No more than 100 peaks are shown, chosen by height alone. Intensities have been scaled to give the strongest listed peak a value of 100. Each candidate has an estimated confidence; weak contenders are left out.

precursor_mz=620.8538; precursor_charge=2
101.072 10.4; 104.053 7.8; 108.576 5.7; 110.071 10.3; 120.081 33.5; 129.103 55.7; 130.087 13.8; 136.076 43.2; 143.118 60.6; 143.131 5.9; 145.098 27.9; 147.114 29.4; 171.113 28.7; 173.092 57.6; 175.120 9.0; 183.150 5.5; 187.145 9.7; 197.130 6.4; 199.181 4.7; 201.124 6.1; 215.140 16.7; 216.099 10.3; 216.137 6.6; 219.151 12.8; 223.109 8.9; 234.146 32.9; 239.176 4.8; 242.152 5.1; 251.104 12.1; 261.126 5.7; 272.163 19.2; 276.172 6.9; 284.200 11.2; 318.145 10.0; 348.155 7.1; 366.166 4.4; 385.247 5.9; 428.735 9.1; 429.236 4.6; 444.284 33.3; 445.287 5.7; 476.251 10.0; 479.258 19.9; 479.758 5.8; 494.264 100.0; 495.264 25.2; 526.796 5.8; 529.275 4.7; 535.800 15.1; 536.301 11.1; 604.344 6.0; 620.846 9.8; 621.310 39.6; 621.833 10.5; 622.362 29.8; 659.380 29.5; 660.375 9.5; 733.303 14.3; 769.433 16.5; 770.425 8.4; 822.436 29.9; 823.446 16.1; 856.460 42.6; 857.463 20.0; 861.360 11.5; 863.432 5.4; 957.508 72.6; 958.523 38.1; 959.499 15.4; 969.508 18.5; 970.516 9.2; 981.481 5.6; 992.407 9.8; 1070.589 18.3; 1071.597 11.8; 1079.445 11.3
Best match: GLITSFKPYSK
Match confidence: confident
Could also be: none
PTMs: none
Formula: C59H93N13O16
Calculated monoisotopic mass: 1239.6863 Da
Precursor error: +5.4 ppm
Protein: Phenylalanine--tRNA ligase, mitochondrial (MSF1, P08425)
Residues: 363-373
Neutral mass: 1239.693 Da
Order not fixed by the main ion series: G1-L2, F6-K7, P8-Y9
Peak annotations:
120.081 imm(F)
129.103 y1-H2O
130.087 y1-NH3
136.076 imm(Y)
143.118 a2
147.114 y1
171.113 b2
187.145 internal IT-CO
197.130 internal IT-H2O
215.140 internal IT
216.137 y2-H2O
223.109 internal YS-CO
234.146 y2
251.104 internal YS
261.126 internal PY
276.172 internal FK
284.200 b3
348.155 internal PYS
385.247 b4
428.735 y7++
429.236 y7++ isotope
476.251 y4-H2O
479.258 y8++
479.758 y8++ isotope
494.264 y4
495.264 y4 isotope
526.796 y9-H2O++
535.800 y9++
536.301 y9++ isotope
604.344 y5-H2O
769.433 y6
856.460 y7
857.463 y7 isotope
957.508 y8
1070.589 y9
1071.597 y9 isotope

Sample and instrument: Sample: Saccharomyces cerevisiae. Sample conditions: material: mitochondria; genotype: wild type; method: Orbitrap Exploris 480, DDA positive mode. Proteolytic enzyme: trypsin. Precursors were fragmented using HCD.